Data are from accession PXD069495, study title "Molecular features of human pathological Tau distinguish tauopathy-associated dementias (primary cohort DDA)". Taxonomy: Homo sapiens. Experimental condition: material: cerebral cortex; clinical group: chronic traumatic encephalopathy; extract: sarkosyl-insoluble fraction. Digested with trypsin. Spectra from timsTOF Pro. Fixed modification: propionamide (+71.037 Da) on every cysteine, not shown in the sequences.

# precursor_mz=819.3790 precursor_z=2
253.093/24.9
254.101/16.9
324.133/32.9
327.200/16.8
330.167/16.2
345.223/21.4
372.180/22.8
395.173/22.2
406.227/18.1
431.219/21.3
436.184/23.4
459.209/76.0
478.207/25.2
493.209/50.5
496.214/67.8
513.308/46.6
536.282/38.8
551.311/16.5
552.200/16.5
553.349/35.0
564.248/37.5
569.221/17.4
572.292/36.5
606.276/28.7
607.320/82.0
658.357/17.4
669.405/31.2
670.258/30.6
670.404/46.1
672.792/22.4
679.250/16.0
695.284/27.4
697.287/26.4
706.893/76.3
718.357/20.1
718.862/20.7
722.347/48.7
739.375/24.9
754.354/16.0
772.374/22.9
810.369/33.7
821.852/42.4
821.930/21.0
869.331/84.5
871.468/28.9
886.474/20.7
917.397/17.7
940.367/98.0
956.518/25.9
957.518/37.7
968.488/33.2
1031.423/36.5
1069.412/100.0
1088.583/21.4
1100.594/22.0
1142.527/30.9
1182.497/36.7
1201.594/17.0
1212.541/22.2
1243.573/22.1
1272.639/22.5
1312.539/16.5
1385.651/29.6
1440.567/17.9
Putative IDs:
1. HDAATCFVDAGNAFK 0.99
Modifications: only the fixed ones; Calculated mass: 1636.7304 Da; Error: +8.0 ppm; Backbone bonds with an ion: 9 of 14; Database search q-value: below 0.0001; Observed mass: 1636.743 Da; Order not fixed by the main ion series: H1-D2, F7-V8, G11-A13, F14-K15
Peak identities:
536.282,y5
607.320,y6
722.347,y7
968.488,y9
1142.527,y10
1243.573,y11
1385.651,y13
253.093,b2
324.133,b3
395.173,b4
496.214,b5
670.258,b6
1031.423,b9
672.792,b13^2
478.207,b5-H2O
810.369,p-H2O^2